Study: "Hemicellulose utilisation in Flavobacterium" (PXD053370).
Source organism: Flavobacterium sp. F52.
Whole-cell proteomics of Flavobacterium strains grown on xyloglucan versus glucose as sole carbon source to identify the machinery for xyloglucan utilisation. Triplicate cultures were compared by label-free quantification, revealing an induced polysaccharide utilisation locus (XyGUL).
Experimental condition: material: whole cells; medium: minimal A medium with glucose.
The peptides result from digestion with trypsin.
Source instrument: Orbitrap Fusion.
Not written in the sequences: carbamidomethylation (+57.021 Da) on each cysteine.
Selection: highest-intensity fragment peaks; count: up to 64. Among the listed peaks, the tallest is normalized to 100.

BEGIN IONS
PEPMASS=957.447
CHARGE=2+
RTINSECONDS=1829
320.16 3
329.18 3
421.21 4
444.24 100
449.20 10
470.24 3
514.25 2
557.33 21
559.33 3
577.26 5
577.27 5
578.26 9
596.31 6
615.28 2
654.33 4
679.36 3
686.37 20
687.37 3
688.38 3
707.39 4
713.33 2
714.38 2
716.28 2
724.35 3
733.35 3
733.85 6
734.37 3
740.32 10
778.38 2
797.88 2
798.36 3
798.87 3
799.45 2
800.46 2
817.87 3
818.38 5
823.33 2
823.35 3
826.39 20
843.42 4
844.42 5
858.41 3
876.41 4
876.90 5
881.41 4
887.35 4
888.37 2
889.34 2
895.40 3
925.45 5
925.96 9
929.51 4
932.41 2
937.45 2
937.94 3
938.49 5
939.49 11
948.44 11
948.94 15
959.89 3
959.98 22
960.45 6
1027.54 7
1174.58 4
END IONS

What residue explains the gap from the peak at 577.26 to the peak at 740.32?
The gap is 163.06, which matches tyrosine (Y), residue mass 163.06.

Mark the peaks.
444.24 (y4) | 557.33 (y5 +L) | 686.37 (y6 +E) | 799.45 (y7 +I) | 1027.54 (y9 +NN) | 1174.58 (y10 +M(+15.99)) | 733.35 (y12^2+ +QY) | 797.88 (y13^2+ +E) | 826.39 (y14^2+ +G) | 320.16 (b3 +YVG) | 449.20 (b4 +E) | 577.26 (b5 +Q) | 740.32 (b6 +Y) | 887.35 (b7 +M(+15.99)) | 329.18 (y3-H2O) | 724.35 (y12-H2O^2+) | 817.87 (y14-NH3^2+) | 421.21 (a4) | 925.45 (p-CH4SO^2+) | 948.44 (p-H2O^2+) | 948.94 (p-NH3^2+) | 733.85 (y12^2+ 13C) | 800.46 (y7 13C) | 818.38 (y14-NH3^2+ 13C)

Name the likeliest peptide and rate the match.
YVGEQYM(+15.99)NNIELPEAK
Probability: 0.99

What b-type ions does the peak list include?
b3, b4, b5, b6 and b7.

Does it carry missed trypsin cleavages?
Zero missed sites.

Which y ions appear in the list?
y4, y5, y6, y7, y9, y10, y12, y13 and y14.

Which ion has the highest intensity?
mz=444.24; ion=y4; description=the last 4 residues (PEAK), charge 1+